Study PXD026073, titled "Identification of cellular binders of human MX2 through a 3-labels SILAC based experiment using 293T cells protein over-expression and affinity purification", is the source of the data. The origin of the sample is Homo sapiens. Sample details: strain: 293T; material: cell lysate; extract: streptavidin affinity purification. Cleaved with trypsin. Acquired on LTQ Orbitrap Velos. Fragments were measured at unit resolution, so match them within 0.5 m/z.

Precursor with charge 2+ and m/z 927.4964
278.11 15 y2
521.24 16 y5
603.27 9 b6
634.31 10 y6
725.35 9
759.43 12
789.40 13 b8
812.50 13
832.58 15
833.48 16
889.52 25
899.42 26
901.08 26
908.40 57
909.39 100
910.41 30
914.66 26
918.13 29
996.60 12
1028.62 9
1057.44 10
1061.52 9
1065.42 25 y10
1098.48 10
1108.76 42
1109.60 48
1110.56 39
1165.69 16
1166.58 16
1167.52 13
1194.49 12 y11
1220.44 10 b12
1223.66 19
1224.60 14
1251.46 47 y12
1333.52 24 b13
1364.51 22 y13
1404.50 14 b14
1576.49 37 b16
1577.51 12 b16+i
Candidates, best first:
#1 VGGYILGEFGNLIAGDPR[Label:13C(6)]: firm
Modifications: a heavy SILAC label on R18
Molecular formula: C78[13C]6H130N22O25
Theoretical neutral mass: 1852.9779 Da
Precursor mass error: +0.2 ppm
Measured neutral mass: 1852.978 Da
Stretches of unproven order: V1-I5, F9-L12, G15-D16, P17-R18